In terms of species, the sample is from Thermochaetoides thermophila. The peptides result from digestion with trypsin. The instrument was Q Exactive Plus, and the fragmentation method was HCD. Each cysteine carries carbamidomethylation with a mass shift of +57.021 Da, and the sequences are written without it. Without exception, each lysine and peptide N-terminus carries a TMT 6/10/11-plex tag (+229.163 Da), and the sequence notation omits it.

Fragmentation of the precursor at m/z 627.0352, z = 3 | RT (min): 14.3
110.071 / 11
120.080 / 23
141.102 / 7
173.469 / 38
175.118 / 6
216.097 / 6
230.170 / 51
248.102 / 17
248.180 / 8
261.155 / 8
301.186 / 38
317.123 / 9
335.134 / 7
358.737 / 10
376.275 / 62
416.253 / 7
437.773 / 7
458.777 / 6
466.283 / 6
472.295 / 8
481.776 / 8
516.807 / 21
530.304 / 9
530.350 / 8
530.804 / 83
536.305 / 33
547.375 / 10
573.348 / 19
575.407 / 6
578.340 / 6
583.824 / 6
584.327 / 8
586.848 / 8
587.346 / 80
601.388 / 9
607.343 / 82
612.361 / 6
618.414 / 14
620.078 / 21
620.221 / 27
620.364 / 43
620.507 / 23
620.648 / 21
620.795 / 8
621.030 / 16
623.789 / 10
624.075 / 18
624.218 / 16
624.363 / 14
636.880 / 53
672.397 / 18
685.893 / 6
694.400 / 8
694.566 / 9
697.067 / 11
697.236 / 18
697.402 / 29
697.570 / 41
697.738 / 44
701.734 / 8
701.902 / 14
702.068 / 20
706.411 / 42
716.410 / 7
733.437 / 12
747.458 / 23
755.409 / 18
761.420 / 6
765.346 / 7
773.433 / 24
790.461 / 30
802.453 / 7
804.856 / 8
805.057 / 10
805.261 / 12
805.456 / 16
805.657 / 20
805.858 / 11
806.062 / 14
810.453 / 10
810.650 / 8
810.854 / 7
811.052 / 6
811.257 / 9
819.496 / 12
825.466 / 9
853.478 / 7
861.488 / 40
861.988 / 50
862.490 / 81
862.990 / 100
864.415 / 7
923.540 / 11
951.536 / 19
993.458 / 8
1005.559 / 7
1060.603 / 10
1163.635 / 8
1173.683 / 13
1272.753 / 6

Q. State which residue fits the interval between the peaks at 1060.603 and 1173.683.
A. Gap 113.080: leucine or isoleucine (L/I), residue mass 113.084.

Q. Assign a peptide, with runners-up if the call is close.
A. KEGTGELVACK 0.99

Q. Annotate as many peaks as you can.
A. 216.10 [internal-GTG], 230.17 [whole tag], 358.74 [b2^2+], 376.28 [y1], 437.77 [b4^2+], 466.28 [b5^2+], 530.80 [b6^2+], 536.31 [y2], 578.34 [b7-H2O^2+], 587.35 [b7^2+], 607.34 [y3], 621.03 [precursor-H2O^3+], 636.88 [b8^2+], 672.40 [b9^2+], 706.41 [y4], 819.50 [y5], 1005.56 [y7], 1060.60 [b6], 1163.64 [y9], 1173.68 [b7], 1272.75 [b8]

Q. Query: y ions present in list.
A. y1, y2, y3, y4, y5, y7 and y9.

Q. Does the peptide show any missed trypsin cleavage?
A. Yes, 1; the enzyme did not cut after K1.

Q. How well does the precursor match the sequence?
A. The error is -0.8 ppm, given a calculated m/z of 627.0357.